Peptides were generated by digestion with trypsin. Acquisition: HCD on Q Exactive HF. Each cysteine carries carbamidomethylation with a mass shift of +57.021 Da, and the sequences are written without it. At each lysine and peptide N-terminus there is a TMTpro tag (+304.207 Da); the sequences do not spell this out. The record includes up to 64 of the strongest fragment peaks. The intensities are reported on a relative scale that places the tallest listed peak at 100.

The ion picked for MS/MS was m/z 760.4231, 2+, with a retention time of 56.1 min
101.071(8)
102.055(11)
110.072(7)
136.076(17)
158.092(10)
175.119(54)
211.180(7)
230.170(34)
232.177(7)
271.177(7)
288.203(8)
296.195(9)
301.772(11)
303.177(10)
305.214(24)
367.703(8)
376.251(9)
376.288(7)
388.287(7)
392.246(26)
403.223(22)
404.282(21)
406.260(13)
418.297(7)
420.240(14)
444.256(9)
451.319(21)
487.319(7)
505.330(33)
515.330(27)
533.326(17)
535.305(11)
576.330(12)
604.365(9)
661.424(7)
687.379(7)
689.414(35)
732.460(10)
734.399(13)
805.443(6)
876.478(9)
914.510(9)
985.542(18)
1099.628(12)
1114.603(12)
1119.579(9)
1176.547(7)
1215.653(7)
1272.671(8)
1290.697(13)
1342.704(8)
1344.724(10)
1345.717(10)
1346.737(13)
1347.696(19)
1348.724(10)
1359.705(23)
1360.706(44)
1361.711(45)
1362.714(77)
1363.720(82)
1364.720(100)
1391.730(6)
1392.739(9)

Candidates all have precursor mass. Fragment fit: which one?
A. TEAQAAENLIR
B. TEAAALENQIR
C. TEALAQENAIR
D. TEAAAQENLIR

Select A (TEAQAAENLIR). The b and y ion matches total 13 for A, 8 for B, 8 for C and 11 for D.

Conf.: confident, 99%
Fragment assignments: 101.071 (Imm-Q), 102.055 (Imm-E), 158.092 (y1-NH3), 175.119 (y1), 271.177 (y2-NH3), 288.203 (y2), 305.214 (tag ion), 406.260 (b1), 515.330 (y4), 535.305 (b2), 734.399 (b4), 805.443 (b5), 876.478 (b6), 914.510 (y8), 985.542 (y9), 1114.603 (y10), 1119.579 (b8), 1345.717 (b10)